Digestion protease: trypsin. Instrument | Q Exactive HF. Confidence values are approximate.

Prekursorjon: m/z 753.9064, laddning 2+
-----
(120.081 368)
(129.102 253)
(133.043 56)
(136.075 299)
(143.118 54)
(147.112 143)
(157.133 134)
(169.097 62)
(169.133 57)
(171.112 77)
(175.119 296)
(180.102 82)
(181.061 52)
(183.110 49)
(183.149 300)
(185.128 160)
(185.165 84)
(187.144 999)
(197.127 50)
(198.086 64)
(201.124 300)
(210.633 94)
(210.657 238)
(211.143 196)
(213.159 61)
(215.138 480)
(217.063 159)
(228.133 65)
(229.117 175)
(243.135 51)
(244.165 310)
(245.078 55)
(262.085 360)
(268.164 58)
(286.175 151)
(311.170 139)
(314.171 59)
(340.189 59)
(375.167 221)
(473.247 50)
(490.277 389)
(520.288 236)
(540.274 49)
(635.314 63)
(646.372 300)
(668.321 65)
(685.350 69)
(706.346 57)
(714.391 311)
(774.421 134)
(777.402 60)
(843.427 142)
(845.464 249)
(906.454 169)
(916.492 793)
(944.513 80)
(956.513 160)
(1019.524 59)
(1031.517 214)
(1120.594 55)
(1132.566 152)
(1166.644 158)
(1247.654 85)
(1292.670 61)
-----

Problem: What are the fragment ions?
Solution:
m/z 147.112: y1+ +K
m/z 244.165: y2+ +P
m/z 777.402: y7+
m/z 906.454: y8+ +E
m/z 1019.524: y9+ +I
m/z 1120.594: y10+ +T
m/z 1292.670: y12+ +AT
m/z 215.138: b2+ +TI
m/z 286.175: b3+ +A
m/z 129.102: y1-H2O+
m/z 197.127: b2-H2O+
m/z 268.164: b3-H2O+
m/z 187.144: a2+
m/z 120.081: immonium F

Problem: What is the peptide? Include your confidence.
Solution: TIATTIEEGFSLPK
Match confidence: 99%
Close rivals: n/a